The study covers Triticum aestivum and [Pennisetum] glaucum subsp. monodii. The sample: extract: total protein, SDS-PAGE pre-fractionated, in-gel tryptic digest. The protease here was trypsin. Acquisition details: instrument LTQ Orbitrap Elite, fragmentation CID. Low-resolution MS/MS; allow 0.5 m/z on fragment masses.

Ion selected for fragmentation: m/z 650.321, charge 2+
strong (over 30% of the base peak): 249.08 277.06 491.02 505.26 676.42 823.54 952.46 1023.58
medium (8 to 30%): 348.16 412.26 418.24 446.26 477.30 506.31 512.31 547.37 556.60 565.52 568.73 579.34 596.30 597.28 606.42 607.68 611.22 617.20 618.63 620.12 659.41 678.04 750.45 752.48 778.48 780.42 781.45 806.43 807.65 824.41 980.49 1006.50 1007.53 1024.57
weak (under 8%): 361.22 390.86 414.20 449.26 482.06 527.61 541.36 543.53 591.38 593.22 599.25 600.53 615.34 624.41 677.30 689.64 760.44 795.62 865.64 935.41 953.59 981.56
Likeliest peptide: YLAEFK[Carbamyl]SGGER (prob. 90%)
Residues the ladder does not order: G9-R11
Ion assignments: 249.08 is a2, 277.06 is b2, 348.16 is b3, 361.22 is y3, 412.26 is y7++, 418.24 is y4, 449.26 is a4, 477.30 is b4, 505.26 is y5, 506.31 is y5 13C, 512.31 is y9++, 568.73 is y10++, 606.42 is b5-H2O, 624.41 is b5, 659.41 is y6-NH3, 676.42 is y6, 677.30 is y6 13C, 778.48 is b6-NH3, 795.62 is b6, 806.43 is y7-NH3, 823.54 is y7, 824.41 is y7 13C, 935.41 is y8-NH3, 952.46 is y8, 953.59 is y8 13C, 1006.50 is y9-NH3, 1007.53 is y9-NH3 13C, 1023.58 is y9, 1024.57 is y9 13C